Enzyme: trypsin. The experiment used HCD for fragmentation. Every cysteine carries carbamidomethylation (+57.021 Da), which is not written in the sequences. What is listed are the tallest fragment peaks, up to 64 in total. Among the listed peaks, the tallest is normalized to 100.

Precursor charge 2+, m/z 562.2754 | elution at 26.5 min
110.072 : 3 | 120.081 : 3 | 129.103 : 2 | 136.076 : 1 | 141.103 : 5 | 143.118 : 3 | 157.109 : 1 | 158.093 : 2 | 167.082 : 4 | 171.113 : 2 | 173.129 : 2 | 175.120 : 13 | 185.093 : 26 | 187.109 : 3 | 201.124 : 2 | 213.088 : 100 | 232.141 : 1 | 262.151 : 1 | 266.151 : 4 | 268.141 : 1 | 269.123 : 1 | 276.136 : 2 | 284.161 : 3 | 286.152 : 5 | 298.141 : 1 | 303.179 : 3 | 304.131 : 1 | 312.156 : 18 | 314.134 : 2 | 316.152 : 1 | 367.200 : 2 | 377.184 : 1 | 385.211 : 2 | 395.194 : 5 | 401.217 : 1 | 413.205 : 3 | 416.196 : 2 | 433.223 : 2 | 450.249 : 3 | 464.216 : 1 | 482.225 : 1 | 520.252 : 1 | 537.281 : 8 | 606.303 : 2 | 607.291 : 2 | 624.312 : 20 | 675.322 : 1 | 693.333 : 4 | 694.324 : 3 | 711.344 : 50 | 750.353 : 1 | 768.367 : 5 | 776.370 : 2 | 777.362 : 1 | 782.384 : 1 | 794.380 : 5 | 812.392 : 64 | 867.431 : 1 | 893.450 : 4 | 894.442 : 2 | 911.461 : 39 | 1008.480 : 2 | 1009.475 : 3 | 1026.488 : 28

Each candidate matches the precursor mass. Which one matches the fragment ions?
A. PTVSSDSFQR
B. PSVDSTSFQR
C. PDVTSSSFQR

Answer: C
Matching b and y ions: 6 for A, 7 for B and 12 for C.

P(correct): 0.99
Fragment matches: 120.081 is Imm-F; 157.109 is y1-H2O; 158.093 is y1-NH3; 173.129 is int(VT-CO); 175.120 is y1; 185.093 is a2; 201.124 is int(VT); 213.088 is b2; 276.136 is int(FQ); 284.161 is a3; 286.152 is y2-NH3; 298.141 is int(DVT-H2O); 303.179 is y2; 312.156 is b3; 316.152 is int(DVT); 385.211 is a4; 395.194 is b4-H2O; 413.205 is b4; 433.223 is y3-NH3; 450.249 is y3; 482.225 is b5-H2O; 520.252 is y4-NH3; 537.281 is y4; 606.303 is y5-H2O; 607.291 is y5-NH3; 624.312 is y5; 693.333 is y6-H2O; 694.324 is y6-NH3; 711.344 is y6; 794.380 is y7-H2O; 812.392 is y7; 893.450 is y8-H2O; 894.442 is y8-NH3; 911.461 is y8; 1008.480 is y9-H2O; 1026.488 is y9